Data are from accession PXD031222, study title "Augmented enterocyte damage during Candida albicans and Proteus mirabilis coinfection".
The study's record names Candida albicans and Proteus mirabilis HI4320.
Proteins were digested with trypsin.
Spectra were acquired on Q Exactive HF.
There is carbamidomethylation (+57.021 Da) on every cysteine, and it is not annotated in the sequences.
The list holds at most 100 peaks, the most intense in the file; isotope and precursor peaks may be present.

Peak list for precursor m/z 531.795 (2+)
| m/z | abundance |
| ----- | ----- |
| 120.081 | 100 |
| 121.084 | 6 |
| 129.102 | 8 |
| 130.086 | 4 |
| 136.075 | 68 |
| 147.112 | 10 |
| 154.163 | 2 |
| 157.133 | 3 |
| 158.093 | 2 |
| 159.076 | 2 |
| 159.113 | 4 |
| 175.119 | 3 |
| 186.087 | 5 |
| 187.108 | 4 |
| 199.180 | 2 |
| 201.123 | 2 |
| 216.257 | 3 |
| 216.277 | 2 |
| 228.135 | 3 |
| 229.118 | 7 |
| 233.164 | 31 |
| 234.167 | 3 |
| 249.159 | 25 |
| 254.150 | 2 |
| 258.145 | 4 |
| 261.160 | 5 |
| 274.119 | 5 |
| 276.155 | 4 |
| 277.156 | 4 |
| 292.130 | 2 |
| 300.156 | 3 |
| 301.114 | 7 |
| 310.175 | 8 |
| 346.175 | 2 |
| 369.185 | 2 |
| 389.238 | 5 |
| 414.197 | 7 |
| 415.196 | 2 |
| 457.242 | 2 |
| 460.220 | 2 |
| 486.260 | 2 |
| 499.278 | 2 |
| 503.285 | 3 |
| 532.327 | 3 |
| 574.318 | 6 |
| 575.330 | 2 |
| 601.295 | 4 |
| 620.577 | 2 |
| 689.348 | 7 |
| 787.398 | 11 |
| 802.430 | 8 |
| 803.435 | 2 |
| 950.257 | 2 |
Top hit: FLLDANLEK
Reliability: almost certain
Mods: none
Formula: C49H79N11O15
Intensity explained: 58%
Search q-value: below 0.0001
Protein match: Pyruvate kinase (pykA, B4EVU2)
Protein positions: 94-102
Organism: Proteus mirabilis
Neutral mass: 1061.575 Da
Residues whose order the peaks leave open: F1-L2
Fragment matches:
  120.081 imm. F
  121.084 imm. F+i
  129.102 y1-H2O
  130.086 y1-NH3
  147.112 y1
  158.093 AN-CO internal
  186.087 AN internal
  201.123 LD-CO internal
  228.135 NL internal
  229.118 LD internal
  233.164 a2
  234.167 a2+i
  258.145 y2-H2O
  261.160 b2
  276.155 y2
  300.156 LDA internal
  301.114 DAN internal
  389.238 y3
  414.197 LDAN internal
  486.260 y4-NH3
  503.285 y4
  574.318 y5
  689.348 y6
  802.430 y7
  803.435 y7+i